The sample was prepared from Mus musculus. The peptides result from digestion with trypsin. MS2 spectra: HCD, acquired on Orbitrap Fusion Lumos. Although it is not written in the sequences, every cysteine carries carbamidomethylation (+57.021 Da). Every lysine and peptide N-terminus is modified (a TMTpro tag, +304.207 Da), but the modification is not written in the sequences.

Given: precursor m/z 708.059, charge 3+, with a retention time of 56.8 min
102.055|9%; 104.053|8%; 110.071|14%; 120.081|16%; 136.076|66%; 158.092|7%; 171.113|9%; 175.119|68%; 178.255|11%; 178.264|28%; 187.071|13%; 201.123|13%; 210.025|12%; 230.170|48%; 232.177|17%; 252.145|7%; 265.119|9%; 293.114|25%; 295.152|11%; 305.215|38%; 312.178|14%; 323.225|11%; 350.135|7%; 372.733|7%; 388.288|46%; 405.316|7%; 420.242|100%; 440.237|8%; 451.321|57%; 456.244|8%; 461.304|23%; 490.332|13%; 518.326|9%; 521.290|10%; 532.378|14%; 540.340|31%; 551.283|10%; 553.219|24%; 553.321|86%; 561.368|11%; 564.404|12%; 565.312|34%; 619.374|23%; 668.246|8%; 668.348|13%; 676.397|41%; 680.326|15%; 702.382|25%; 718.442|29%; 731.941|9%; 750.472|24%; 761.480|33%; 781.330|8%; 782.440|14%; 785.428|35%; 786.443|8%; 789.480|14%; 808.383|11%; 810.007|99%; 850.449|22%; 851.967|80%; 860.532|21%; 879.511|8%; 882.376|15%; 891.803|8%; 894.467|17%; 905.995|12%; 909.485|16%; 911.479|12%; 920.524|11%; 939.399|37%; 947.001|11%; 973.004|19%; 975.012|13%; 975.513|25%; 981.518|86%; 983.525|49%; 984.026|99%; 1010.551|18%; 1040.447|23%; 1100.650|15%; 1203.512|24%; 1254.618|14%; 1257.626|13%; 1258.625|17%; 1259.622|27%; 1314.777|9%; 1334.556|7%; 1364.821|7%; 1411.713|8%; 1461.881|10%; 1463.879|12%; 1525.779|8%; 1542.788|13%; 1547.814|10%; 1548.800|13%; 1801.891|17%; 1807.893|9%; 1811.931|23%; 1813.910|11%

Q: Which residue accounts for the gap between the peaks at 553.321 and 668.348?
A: Taking the difference yields 115.027, in agreement with aspartate (D), residue mass 115.027.

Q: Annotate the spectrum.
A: 102.055 immonium E, 104.053 immonium M, 110.071 immonium H, 158.092 y1-17, 175.119 y1, 295.152 y2-17, 305.215 intact tag, 312.178 y2, 420.242 b1, 440.237 y3, 551.283 b2, 553.321 y4, 668.348 y5, 680.326 b3, 702.382 precursor-17^3, 785.428 b8^2, 786.443 y10^2, 789.480 KDLQ internal, 808.383 b4, 851.967 y11^2, 905.995 b10^2, 1100.650 y6, 1314.777 y8

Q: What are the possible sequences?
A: N(+0.98)MEQTIKDLQHR
Confidence: secure
Competing matches: none found

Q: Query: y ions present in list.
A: y1, y2, y3, y4, y5, y6, y8, y10 and y11.

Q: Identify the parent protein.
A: Myosin-6 (Myh6, Q02566), residues 1787 to 1798; it is shared, with other genes numbering 1.

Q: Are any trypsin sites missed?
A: Yes: after K7 (1 in all).

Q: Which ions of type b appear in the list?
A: b1, b2, b3, b4, b8 and b10.